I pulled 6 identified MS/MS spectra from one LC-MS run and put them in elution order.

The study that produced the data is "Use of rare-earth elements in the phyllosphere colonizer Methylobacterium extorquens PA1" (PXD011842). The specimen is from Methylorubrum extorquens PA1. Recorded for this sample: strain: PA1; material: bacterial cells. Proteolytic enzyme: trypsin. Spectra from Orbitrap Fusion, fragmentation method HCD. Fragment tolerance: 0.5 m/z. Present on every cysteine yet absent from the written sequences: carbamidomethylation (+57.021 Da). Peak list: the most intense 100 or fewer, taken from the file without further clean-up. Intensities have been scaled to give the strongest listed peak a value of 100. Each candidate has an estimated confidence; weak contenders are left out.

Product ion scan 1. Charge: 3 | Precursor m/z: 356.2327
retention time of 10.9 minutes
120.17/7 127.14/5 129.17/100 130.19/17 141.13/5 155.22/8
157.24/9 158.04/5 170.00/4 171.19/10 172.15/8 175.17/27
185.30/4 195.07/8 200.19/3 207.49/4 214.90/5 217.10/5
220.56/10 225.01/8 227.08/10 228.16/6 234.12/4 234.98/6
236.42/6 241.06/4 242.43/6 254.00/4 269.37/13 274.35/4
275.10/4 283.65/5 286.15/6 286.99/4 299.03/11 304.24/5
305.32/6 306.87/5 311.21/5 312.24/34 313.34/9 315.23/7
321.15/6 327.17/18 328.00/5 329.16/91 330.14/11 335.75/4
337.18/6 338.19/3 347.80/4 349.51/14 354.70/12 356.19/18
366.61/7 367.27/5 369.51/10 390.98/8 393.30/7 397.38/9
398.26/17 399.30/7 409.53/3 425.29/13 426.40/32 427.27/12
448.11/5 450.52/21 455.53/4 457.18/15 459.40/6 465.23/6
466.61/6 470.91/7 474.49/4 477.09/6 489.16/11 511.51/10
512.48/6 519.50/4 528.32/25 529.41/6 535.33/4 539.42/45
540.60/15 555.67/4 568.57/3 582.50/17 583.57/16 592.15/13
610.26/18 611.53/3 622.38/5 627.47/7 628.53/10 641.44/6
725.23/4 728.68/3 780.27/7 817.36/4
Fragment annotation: 175.17 y1 | 329.16 y3 | 457.18 y4 | 528.32 y5 | 641.44 y6 | 327.17 b3 | 426.40 b4 | 539.42 b5 | 610.26 b6 | 129.17 a1 | 398.26 a4 | 312.24 y3-NH3 or y6-H2O 2+ | 427.27 b4 iso1 | 529.41 y5 iso1 | 540.60 b5 iso1
Possible identities:
#1 RAVVLAKPGR, probability 0.99
Theoretical neutral mass: 1065.6771 Da | Explained intensity: 43% | Backbone bonds with an ion: 6 of 9 | Stretches of unproven order: R1-V3, P8-G9

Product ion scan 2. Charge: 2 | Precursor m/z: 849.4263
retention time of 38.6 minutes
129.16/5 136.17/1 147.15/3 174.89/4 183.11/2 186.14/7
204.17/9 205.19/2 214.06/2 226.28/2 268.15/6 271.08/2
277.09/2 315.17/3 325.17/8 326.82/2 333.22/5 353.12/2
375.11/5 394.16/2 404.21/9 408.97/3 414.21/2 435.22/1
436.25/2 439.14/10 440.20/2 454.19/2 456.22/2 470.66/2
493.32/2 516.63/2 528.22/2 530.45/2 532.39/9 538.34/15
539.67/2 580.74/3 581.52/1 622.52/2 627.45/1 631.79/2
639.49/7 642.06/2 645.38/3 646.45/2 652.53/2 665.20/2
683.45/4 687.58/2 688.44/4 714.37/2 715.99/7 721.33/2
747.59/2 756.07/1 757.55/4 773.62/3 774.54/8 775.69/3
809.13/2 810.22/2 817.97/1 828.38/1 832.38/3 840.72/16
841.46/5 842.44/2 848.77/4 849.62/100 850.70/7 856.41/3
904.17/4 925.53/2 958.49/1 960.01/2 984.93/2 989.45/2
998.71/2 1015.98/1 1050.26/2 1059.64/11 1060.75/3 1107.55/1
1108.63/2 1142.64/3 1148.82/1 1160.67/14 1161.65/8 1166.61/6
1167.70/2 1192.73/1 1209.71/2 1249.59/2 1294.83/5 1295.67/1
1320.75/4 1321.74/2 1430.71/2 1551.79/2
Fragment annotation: 147.15 y1 | 204.17 y2 | 333.22 y3 | 404.21 y4 | 532.39 y5 | 645.38 y6 | 773.62 y7 | 1059.64 y10 | 530.45 y10 2+ | 1160.67 y11 | 687.58 y13 2+ | 1430.71 y14 | 715.99 y14 2+ | 268.15 b3 | 325.17 b4 | 439.14 b5 | 538.34 b6 | 639.49 b7 | 925.53 b10 | 1166.61 b12 | 1551.79 b16 | 129.16 y1-H2O | 186.14 y2-H2O | 315.17 y3-H2O | 1142.64 y11-H2O | 840.72 parent-H2O 2+ | 440.20 b5 iso1 | 1060.75 y10 iso1 | 1161.65 y11 iso1 | 1167.70 b12 iso1
Possible identities:
#1 [-17.0265]-QGVGNVTGNDKLQAEGK, probability 0.99
Theoretical neutral mass: 1696.8380 Da | Explained intensity: 41% | Backbone bonds with an ion: 12 of 16 | Stretches of unproven order: Q1-V3, G8-D10

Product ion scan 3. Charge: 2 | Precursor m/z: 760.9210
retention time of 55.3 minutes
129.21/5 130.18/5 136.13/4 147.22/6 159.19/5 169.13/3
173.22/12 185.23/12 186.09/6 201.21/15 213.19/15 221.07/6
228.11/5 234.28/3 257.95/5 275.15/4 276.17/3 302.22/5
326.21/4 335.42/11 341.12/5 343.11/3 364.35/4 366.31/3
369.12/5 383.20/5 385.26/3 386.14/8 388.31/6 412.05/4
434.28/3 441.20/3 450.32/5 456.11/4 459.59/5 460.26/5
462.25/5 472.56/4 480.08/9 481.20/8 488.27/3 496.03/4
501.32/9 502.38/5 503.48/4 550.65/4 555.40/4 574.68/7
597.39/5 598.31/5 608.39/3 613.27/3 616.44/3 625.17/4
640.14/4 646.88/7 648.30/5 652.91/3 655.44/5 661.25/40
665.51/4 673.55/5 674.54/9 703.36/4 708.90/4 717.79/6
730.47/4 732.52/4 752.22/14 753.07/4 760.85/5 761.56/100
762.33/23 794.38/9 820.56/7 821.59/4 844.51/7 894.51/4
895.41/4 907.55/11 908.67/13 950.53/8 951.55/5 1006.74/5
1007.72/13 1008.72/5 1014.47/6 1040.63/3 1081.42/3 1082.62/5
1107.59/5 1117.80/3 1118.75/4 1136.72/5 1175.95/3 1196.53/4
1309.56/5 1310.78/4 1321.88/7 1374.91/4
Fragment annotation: 147.22 y1 | 501.32 y4 | 616.44 y5 | 673.55 y6 | 820.56 y7 | 907.55 y8 | 1006.74 y9 | 661.25 y12 2+ | 201.21 b2 | 386.14 b4 | 1374.91 b13 | 129.21 y1-H2O | 655.44 y6-H2O | 1117.80 y10-H2O | 369.12 b4-NH3 | 597.39 b6-NH3 | 173.22 a2 | 752.22 parent-H2O 2+ | 821.59 y7 iso1
Possible identities:
#1 SLGQEVSFGDKILK, probability 0.99
Theoretical neutral mass: 1519.8246 Da | Explained intensity: 24% | Backbone bonds with an ion: 9 of 13 | Stretches of unproven order: S1-L2, G3-Q4, K11-L13

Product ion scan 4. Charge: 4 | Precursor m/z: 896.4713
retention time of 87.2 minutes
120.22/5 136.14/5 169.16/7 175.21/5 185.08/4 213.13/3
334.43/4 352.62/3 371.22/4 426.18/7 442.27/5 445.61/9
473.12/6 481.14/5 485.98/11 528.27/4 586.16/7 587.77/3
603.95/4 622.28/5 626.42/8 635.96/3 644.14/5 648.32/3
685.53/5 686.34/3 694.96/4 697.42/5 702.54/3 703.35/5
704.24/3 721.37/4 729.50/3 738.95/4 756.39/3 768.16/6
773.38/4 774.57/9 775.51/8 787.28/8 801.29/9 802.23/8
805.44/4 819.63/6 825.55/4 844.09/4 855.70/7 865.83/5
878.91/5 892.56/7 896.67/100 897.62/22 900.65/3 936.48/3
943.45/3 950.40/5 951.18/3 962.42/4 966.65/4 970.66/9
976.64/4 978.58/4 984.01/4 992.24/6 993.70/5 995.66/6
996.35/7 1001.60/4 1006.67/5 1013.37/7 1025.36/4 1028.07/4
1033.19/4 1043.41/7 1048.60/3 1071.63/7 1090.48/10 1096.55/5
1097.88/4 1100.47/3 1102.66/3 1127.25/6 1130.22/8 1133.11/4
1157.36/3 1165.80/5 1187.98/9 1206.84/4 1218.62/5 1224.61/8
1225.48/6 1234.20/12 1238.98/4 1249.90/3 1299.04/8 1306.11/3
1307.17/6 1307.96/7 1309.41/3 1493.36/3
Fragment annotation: 175.21 y1 | 473.12 y4 | 774.57 y7 | 970.66 y9 | 1218.62 y11 | 855.70 y16 2+ | 993.70 y18 2+ | 1043.41 y19 2+ | 1157.36 y21 2+ | 1206.84 y22 2+ | 995.66 y28 3+ | 1033.19 y29 3+ | 185.08 b2 | 371.22 b3 | 635.96 b12 2+ | 1307.17 b24 2+ | 756.39 y7-H2O | 1100.47 y10-NH3 | 485.98 y9 2+ or b4 | 120.22 imm F
Possible identities:
#1 AIWDITGKGNDVDIVFEHPGEATFPVSTLVAKR, probability 0.99
Theoretical neutral mass: 3581.8518 Da | Explained intensity: 17% | Backbone bonds with an ion: 14 of 32 | Stretches of unproven order: A1-I2, T6-D11, D13-I14, F16-E17, H18-A22, T23-F24, P25-V26, S27-L29, V30-K32

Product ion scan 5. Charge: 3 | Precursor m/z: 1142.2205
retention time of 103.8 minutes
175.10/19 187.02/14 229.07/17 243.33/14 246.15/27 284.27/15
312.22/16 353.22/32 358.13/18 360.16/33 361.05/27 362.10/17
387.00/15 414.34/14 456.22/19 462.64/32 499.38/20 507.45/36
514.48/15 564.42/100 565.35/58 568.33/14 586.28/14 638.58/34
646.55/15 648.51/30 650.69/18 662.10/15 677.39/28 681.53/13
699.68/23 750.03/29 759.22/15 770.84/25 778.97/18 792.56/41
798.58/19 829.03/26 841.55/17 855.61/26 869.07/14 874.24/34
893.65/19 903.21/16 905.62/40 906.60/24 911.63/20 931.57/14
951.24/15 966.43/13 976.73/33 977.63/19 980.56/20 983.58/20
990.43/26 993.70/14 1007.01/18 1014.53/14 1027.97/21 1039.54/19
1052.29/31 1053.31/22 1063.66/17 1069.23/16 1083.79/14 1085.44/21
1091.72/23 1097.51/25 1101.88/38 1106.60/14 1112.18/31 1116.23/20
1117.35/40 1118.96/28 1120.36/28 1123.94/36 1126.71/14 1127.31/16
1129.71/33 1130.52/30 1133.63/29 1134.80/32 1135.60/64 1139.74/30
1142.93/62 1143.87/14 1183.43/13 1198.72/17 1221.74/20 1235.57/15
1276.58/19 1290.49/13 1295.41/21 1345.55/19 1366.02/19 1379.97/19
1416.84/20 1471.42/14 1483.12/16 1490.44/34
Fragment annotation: 246.15 y2 | 360.16 y3 | 507.45 y4 | 564.42 y5 | 677.39 y6 | 792.56 y7 | 905.62 y8 | 976.73 y9 | 1063.66 y10 | 1134.80 y11 | 1471.42 y28 2+ | 699.68 b7 | 911.63 b9 | 1126.71 b12 | 778.97 b16 2+ | 681.53 b7-H2O | 906.60 y8 iso1 | 977.63 y9 iso1
Possible identities:
#1 LALSVTNPDAGSATEELDVDYEASALDIGFNAR, probability 0.99
Theoretical neutral mass: 3423.6318 Da | Explained intensity: 22% | Backbone bonds with an ion: 15 of 32 | Stretches of unproven order: L1-V5, T6-N7, P8-D9, A10-S12, A13-E16, L17-E22, A32-R33

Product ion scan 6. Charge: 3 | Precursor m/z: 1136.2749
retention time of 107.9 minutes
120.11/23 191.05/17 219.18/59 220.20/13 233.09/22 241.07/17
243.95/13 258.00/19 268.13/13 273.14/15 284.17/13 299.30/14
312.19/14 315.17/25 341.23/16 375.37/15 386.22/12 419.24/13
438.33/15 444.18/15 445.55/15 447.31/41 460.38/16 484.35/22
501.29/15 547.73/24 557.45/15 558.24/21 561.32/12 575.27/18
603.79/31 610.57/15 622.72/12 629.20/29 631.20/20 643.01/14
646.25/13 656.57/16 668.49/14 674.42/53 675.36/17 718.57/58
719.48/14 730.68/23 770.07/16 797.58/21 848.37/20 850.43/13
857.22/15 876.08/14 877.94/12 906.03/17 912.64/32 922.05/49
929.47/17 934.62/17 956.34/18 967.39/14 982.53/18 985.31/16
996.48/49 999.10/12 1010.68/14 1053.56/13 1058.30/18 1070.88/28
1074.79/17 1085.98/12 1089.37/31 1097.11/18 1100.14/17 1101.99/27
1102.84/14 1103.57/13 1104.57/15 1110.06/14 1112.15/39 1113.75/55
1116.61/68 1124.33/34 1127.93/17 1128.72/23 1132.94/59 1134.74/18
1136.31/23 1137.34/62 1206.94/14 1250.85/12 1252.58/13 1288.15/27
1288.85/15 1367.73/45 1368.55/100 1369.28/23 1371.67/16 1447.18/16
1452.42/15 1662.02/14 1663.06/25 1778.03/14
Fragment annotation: 484.35 y4 | 718.57 y6 | 1662.02 y15 | 999.10 y18 2+ | 1367.73 y26 2+ | 219.18 b2 | 447.31 b4 | 575.27 b6 | 674.42 b7 | 922.05 b19 2+ | 1288.85 b26 2+ | 996.48 b11-H2O | 419.24 a4 | 120.11 imm F | 675.36 b7 iso1 | 719.48 y6 iso1
Possible identities:
#1 AFLDAGVPGDALALVYGDPAEISGYLIPHPVIR, probability 0.90
Theoretical neutral mass: 3405.7973 Da | Explained intensity: 22% | Backbone bonds with an ion: 10 of 32 | Stretches of unproven order: A1-F2, L3-D4, A5-G6, P8-V15, Y16-D18, A20-L26, P28-H29, P30-R33